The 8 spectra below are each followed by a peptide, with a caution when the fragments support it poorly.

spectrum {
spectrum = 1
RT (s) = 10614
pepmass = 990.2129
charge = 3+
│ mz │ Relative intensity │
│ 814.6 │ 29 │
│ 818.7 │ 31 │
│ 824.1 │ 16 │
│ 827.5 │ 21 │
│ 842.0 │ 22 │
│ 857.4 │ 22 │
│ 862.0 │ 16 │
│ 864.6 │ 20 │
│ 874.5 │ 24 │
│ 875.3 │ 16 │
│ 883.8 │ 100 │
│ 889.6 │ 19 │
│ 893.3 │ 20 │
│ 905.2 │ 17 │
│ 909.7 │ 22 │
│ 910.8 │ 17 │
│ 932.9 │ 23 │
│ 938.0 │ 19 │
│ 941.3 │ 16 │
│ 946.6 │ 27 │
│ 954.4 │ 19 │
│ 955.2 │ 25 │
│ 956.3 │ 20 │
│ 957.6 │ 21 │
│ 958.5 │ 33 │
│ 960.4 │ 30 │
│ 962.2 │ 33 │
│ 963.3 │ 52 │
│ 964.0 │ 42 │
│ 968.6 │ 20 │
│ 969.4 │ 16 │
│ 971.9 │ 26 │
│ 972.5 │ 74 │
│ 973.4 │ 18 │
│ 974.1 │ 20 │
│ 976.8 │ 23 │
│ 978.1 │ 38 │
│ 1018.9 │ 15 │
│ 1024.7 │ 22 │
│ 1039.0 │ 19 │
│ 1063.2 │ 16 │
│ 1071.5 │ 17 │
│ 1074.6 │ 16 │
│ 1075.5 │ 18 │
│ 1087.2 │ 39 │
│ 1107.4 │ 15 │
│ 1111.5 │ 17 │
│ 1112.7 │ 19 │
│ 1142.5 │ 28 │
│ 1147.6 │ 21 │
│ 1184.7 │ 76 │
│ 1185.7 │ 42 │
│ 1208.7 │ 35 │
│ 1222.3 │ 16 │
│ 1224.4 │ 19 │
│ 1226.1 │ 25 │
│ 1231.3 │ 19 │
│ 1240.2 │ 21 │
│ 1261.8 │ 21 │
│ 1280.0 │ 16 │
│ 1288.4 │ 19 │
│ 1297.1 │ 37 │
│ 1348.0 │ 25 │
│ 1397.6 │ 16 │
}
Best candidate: no confident match
Measured neutral mass: 2967.617 Da

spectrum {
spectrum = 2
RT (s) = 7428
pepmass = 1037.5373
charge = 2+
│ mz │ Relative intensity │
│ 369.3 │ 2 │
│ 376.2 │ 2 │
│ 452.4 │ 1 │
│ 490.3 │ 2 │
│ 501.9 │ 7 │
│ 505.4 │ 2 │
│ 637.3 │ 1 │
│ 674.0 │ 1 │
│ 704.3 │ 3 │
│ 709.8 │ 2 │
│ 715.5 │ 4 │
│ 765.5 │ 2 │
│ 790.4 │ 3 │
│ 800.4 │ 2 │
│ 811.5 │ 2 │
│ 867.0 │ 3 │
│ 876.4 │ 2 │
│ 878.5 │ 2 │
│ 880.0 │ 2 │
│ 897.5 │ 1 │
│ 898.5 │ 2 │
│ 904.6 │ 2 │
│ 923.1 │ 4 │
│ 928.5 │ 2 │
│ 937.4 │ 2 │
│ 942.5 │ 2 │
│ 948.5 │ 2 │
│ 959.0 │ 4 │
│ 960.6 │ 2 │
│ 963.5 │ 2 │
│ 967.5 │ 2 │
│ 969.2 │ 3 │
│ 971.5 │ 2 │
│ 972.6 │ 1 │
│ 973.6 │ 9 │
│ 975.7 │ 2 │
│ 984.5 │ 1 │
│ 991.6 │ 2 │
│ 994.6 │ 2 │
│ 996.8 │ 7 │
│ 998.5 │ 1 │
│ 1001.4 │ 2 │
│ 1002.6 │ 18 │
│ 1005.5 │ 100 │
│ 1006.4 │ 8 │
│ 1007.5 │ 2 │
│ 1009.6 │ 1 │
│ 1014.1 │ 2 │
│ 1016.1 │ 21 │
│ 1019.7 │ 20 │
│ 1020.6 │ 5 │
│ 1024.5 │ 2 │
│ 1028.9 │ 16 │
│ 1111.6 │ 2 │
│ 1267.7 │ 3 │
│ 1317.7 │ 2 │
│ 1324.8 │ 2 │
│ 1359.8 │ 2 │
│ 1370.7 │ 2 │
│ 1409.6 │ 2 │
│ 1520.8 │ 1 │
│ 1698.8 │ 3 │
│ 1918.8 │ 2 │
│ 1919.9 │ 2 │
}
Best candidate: no reliable match
Measured neutral mass: 2073.060 Da

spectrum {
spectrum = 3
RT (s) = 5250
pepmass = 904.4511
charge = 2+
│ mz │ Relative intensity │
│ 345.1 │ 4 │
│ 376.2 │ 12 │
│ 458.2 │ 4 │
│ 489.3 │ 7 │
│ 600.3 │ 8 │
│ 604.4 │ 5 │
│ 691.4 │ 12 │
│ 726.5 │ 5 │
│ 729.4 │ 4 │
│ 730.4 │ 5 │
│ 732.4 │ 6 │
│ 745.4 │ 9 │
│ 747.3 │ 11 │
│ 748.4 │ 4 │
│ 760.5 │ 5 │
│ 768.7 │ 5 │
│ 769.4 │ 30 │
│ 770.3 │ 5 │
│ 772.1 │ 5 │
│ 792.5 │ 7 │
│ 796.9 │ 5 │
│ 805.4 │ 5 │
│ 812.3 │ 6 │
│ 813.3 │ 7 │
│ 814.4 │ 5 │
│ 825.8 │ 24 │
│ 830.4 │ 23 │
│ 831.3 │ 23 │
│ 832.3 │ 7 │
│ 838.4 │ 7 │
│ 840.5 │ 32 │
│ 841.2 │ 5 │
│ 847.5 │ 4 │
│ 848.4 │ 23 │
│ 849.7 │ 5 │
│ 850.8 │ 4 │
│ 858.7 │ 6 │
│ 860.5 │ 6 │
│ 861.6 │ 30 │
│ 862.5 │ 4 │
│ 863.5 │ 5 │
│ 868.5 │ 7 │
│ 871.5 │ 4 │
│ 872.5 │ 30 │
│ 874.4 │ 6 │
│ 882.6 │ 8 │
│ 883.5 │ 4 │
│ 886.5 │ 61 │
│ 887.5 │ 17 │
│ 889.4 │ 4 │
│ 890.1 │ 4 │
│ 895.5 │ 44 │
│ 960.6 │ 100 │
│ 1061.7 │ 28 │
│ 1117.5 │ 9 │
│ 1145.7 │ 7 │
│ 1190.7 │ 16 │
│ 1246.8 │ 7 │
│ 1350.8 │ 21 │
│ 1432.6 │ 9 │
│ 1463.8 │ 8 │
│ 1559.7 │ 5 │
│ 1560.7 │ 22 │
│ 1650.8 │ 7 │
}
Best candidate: NTELC[Carbamidomethyl]ETPATSDIK[TMT6plex]
Estimated probability: 99%
Could also be: -
Mass error: +0.2 ppm; Source protein: UBX domain-containing protein 4 (Ubxn4, Q8VCH8); Measured neutral mass: 1806.888 Da
Assigned peaks:
376.2: y_1
489.3: y_2
604.4: y_3
691.4: y_4
792.5: y_5
863.5: y_6
960.6: y_7
1061.7: y_8
1190.7: y_9
1350.8: y_10
1463.8: y_11
732.4: y_11++
796.9: y_12++
847.5: y_13++
345.1: b_3
458.2: b_4
747.3: b_6
848.4: b_7
1117.5: b_10
1432.6: b_13
600.3: b_5-H2O
729.4: b_6-H2O
730.4: b_6-NH3
830.4: b_7-H2O
831.3: b_7-NH3
895.5: prec-H2O++
748.4: b_6 isotope
832.3: b_7-NH3 isotope

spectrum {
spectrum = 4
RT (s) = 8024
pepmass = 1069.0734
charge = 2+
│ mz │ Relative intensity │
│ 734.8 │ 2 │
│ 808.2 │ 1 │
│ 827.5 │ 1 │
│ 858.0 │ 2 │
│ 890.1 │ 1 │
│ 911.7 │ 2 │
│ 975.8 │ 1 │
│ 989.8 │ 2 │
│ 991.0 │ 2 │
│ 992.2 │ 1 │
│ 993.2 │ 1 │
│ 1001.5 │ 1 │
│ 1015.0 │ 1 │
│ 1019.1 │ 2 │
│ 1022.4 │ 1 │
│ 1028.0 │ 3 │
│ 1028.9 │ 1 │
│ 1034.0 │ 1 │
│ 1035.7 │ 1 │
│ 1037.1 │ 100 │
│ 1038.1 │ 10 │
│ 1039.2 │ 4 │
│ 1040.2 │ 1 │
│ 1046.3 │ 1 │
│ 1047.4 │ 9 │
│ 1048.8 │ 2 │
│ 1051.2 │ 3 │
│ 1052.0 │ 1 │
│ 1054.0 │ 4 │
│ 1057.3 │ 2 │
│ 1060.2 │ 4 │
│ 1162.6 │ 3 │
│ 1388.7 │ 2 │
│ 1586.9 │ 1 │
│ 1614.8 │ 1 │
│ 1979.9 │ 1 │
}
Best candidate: SGTGIAAMSVMRPELIM[Oxidation]K[TMT6plex]
Estimated probability: 60%
Could also be: -
Measured neutral mass: 2136.132 Da
Assigned peaks:
1162.6: b_12
1388.7: b_14
1060.2: prec-H2O++

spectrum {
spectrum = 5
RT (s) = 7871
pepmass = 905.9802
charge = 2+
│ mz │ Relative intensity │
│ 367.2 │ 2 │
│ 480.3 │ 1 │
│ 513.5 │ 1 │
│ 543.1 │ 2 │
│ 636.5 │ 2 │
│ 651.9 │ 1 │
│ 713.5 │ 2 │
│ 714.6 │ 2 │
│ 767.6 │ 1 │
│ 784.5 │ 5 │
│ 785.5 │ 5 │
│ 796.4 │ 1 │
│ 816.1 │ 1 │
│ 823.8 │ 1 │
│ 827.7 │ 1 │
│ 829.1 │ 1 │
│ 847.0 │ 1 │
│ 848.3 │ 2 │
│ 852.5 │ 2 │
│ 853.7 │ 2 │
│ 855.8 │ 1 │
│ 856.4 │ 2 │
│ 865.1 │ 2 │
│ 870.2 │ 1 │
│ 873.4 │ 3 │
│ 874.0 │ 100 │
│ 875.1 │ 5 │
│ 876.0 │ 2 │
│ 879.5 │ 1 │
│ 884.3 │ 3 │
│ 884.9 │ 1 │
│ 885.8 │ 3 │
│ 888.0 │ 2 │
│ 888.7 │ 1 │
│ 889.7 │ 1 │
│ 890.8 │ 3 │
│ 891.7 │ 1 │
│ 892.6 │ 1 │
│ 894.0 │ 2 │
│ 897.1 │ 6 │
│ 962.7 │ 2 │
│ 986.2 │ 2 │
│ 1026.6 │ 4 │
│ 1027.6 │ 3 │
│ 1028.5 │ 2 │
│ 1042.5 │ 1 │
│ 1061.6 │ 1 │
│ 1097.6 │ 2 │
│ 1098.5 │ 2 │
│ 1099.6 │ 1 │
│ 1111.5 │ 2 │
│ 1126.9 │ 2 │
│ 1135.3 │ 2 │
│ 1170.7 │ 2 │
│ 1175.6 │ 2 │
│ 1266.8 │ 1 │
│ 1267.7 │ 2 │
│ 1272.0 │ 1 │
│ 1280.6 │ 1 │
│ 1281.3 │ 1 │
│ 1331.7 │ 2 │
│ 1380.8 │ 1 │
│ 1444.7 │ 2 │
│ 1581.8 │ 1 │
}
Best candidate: [TMT6plex]-HLGVM[Oxidation]AGDIYSVFR isolated at M+1
Estimated probability: 55%
Could also be: -
Measured neutral mass: 1809.946 Da (M+1 peak)
Assigned peaks:
784.5: y_6
1026.6: b_8

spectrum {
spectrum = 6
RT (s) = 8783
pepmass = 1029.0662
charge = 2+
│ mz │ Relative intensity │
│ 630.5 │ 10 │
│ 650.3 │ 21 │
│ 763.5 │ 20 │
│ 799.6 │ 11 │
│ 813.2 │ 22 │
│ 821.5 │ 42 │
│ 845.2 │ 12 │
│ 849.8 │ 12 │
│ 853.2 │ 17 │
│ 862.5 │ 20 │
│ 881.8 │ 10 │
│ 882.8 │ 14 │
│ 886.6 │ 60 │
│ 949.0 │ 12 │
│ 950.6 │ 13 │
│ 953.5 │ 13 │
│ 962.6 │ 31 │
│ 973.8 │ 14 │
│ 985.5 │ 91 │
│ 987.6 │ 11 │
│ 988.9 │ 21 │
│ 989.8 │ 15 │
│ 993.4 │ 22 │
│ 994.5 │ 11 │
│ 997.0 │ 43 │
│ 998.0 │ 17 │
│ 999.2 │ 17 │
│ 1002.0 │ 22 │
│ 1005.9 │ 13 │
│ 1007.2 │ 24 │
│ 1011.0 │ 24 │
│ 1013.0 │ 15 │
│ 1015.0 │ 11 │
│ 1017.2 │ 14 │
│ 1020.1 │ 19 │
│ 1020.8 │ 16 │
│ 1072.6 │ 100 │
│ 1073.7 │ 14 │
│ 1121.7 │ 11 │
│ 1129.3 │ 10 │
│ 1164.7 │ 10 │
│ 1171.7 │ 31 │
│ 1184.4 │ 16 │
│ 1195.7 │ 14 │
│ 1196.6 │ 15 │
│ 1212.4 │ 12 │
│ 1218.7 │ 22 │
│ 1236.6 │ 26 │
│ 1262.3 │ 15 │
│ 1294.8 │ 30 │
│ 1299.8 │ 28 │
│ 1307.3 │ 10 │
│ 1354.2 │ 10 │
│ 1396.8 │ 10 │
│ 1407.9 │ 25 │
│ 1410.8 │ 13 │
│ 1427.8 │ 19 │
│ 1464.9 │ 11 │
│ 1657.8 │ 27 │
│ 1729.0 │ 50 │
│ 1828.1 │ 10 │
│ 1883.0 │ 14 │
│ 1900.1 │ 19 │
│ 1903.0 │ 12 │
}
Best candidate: [TMT6plex]-VATEQQVPLVLWSSDR
Estimated probability: 99%
Could also be: -
Mass error: +1.1 ppm; Source protein: V-type proton ATPase subunit S1 (Atp6ap1, Q9R1Q9); Measured neutral mass: 2056.118 Da
Assigned peaks:
650.3: y_5
763.5: y_6
862.5: y_7
1072.6: y_9
1171.7: y_10
1299.8: y_11
1427.8: y_12
1657.8: y_14
1729.0: y_15
630.5: b_4
886.6: b_6
985.5: b_7
1195.7: b_9
1294.8: b_10
1407.9: b_11
1883.0: b_15
1410.8: y_12-NH3
1020.1: prec-H2O++
1073.7: y_9 isotope

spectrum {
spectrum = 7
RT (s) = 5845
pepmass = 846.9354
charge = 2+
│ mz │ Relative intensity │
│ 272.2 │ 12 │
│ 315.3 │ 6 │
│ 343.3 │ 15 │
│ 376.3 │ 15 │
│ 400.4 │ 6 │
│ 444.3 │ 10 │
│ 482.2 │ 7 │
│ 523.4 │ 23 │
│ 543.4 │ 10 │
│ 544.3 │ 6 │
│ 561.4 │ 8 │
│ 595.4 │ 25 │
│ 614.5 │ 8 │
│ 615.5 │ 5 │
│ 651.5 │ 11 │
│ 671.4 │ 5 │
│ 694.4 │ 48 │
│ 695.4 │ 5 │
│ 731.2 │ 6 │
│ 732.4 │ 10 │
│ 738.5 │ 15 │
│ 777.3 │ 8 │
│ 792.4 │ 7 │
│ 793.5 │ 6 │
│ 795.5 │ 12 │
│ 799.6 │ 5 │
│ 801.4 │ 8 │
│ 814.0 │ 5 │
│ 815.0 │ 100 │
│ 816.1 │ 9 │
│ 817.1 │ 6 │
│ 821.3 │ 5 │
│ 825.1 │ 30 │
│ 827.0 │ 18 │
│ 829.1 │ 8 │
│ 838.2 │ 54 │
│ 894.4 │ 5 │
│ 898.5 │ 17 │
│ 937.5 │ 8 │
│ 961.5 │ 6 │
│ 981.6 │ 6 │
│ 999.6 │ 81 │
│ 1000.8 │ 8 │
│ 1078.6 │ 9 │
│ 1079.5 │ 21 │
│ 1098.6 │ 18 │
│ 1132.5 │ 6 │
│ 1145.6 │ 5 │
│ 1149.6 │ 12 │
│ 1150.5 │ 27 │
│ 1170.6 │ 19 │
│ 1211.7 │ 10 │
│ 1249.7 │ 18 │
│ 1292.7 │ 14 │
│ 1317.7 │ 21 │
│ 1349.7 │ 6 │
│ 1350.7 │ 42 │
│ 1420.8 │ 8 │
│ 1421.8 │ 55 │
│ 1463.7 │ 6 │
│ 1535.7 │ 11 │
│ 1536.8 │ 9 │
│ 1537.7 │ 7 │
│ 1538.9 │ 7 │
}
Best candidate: [TMT6plex]-ITVAGQN[Deamidated]C[Carbamidomethyl]AFEPR
Estimated probability: 90%
Could also be: -
Mass error: +3.5 ppm; Source protein: Plexin-B2 (Plxnb2, B2RXS4); Measured neutral mass: 1691.856 Da
Assigned peaks:
272.2: y_2
894.4: y_7
1079.5: y_9
1150.5: y_10
1249.7: y_11
1350.7: y_12
343.3: b_1
444.3: b_2
543.4: b_3
614.5: b_4
671.4: b_5
799.6: b_6
1145.6: b_9
1292.7: b_10
1421.8: b_11
1132.5: y_10-H2O
315.3: a_1
838.2: prec-H2O++

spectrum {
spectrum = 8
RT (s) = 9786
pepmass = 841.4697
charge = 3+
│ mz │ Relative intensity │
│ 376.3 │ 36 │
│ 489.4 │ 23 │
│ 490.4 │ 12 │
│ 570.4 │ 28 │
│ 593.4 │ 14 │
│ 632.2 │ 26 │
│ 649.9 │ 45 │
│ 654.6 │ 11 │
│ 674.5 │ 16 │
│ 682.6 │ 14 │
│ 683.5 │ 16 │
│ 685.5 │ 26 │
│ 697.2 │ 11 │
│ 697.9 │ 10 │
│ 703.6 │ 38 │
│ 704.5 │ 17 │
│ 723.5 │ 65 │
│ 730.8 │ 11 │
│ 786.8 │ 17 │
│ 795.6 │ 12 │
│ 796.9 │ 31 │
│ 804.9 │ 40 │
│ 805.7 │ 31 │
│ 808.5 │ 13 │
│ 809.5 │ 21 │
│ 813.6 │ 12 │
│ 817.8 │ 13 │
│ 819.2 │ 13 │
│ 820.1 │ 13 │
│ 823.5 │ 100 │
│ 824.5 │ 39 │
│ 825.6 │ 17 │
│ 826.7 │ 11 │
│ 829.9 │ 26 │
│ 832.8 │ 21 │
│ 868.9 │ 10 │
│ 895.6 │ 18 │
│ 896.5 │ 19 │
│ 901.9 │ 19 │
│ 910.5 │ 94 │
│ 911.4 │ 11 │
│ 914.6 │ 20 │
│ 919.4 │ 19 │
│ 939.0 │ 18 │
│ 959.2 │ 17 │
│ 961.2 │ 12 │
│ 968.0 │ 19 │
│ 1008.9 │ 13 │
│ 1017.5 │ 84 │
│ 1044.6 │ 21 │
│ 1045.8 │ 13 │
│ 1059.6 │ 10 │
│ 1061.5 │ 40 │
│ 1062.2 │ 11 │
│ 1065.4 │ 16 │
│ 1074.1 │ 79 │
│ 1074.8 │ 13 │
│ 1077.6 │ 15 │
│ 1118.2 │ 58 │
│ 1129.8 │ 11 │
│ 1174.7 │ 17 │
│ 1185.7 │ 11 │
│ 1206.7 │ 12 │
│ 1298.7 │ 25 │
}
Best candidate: [TMT6plex]-LHDLMYFNTLNNIDVIK[TMT6plex] isolated at M+1
Estimated probability: 40%
Could also be: [TMT6plex]-LHDLMYFNTLN[Deamidated]NIDVIK[TMT6plex] [30%]; [TMT6plex]-LHDLMYFN[Deamidated]TLNNIDVIK[TMT6plex] [25%]
Source protein: Cytosolic phospholipase A2 (Pla2g4a, P47713); Measured neutral mass: 2521.387 Da (M+1 peak)
Assigned peaks for the first candidate:
376.3: y_1
489.4: y_2
703.6: y_4
1044.6: y_7
796.9: b_11++
910.5: b_13++
968.0: b_14++
1017.5: b_15++
1074.1: b_16++
685.5: y_4-H2O
570.4: y_3-H2O or y_8-H2O++
704.5: y_4 isotope
1045.8: y_7 isotope

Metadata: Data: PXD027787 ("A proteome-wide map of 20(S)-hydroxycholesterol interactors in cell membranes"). Origin (species): Mus musculus. A biotinylated, photoreactive chemoproteomics probe mimicking the osteogenic oxysterol 20(S)-hydroxycholesterol was used to map its protein interactors in membranes of living mouse fibroblasts. Probe pulldowns with competition by 20(S)-hydroxycholesterol and related sterols were quantified by TMT multiplexing or label-free analysis. Biotinylated probe pulldowns from NIH3T3 cell lysates; on-bead reduction, alkylation and trypsin digestion; C18 stage-tip desalting; TMT6/TMT10 labelling or label-free; Orbitrap Eclipse with real-time search and Q Exactive HF. Sample conditions: strain: NIH3T3; material: cell lysate; extract: biotinylated 20(S)-hydroxycholesterol probe pulldown; method: TMT6plex labelling, real-time search. The protease here was trypsin. Ion dissociation was performed by CID. Fragment tolerance: 0.5 m/z.